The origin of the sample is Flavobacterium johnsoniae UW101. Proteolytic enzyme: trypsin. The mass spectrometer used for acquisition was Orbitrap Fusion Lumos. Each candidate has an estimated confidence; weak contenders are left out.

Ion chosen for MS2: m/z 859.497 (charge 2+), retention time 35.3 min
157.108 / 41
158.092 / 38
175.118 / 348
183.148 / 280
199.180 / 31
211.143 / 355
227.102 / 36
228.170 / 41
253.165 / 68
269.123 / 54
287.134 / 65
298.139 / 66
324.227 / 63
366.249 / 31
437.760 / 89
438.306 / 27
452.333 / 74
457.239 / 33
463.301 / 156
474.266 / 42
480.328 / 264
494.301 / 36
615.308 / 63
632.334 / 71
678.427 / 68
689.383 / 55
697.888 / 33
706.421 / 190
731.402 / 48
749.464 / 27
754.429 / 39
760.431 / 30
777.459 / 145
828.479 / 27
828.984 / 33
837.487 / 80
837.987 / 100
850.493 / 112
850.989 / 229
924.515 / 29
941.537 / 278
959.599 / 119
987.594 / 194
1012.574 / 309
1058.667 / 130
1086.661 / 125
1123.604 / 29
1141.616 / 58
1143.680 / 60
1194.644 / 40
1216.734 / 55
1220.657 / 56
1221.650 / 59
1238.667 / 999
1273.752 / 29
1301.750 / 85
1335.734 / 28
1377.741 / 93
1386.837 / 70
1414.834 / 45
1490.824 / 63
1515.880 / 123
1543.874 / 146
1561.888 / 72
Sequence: PLIRPEAPIVGTGLER
Estimated confidence: firm, 99%
Competing matches: n/a
Chemical formula: C77H132N22O22
Explained intensity: 89%
Bond coverage: 14 of 15
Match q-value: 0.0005
Observed mass: 1716.979 Da
Specificity: one end was not made by the enzyme
Matched peaks: y(1)-H2O 157.108 | y(1)-NH3 158.092 | y(1) 175.118 | a(2) 183.148 | b(2) 211.143 | internal PE 227.102 | y(2)-NH3 287.134 | internal PEA 298.139 | b(3) 324.227 | b(8)++ 437.760 | a(4) 452.333 | y(4)-NH3 457.239 | b(4)-NH3 463.301 | y(4) 474.266 | b(4) 480.328 | b(9)++ 494.301 | y(6)-NH3 615.308 | y(6) 632.334 | a(6) 678.427 | y(13)++ 697.888 | b(6) 706.421 | y(7) 731.402 | a(7) 749.464 | y(14)++ 754.429 | b(7)-NH3 760.431 | b(7) 777.459 | precursor-H2O++ 850.493 | precursor-NH3++ 850.989 | y(9)-NH3 924.515 | y(9) 941.537 | a(9) 959.599 | b(9) 987.594 | y(10) 1012.574 | a(10) 1058.667 | b(10) 1086.661 | y(11)-H2O 1123.604 | y(11) 1141.616 | b(11) 1143.680 | y(12)-H2O 1220.657 | y(12)-NH3 1221.650 | y(12) 1238.667 | a(13) 1273.752 | b(13) 1301.750 | y(13)-NH3 1377.741 | a(14) 1386.837 | b(14) 1414.834 | y(14)-NH3 1490.824 | a(15) 1515.880 | b(15) 1543.874